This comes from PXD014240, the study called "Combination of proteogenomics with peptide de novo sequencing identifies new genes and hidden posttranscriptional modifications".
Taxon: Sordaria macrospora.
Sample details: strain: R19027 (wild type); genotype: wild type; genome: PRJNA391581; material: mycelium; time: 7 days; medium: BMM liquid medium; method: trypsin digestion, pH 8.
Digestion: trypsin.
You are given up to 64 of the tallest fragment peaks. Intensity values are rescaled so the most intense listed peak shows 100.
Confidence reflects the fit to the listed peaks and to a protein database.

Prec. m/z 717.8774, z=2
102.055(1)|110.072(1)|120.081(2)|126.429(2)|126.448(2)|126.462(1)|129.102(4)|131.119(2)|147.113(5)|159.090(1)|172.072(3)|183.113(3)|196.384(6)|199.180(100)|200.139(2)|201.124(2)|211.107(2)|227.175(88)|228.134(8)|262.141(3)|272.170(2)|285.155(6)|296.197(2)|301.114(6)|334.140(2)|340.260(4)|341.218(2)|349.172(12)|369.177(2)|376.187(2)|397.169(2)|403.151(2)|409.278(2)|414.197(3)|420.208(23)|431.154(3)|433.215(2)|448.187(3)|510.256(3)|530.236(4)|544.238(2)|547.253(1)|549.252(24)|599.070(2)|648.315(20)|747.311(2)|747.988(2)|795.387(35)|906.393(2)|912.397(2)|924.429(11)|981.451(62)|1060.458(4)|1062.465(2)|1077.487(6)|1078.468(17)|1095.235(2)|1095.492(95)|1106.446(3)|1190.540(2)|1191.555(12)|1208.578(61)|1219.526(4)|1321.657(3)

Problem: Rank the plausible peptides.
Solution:
1. LLINGEFVEASDK (99%)

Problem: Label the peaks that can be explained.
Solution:
102.06: immonium E
120.08: immonium F
129.10: y1-H2O
147.11: y1
172.07: int. NG
199.18: a2
200.14: int. IN-CO
227.18: b2
228.13: int. IN
262.14: y2
285.16: int. ING
301.11: int. NGE
334.14: int. GEF
340.26: b3
341.22: int. LIN
349.17: y3
376.19: int. EFV
414.20: int. INGE
420.21: y4
549.25: y5
648.32: y6
795.39: y7
924.43: y8
981.45: y9
1077.49: y10-H2O
1078.47: y10-NH3
1095.49: y10
1191.56: y11-NH3
1208.58: y11
1321.66: y12

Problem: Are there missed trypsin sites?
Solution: It has none.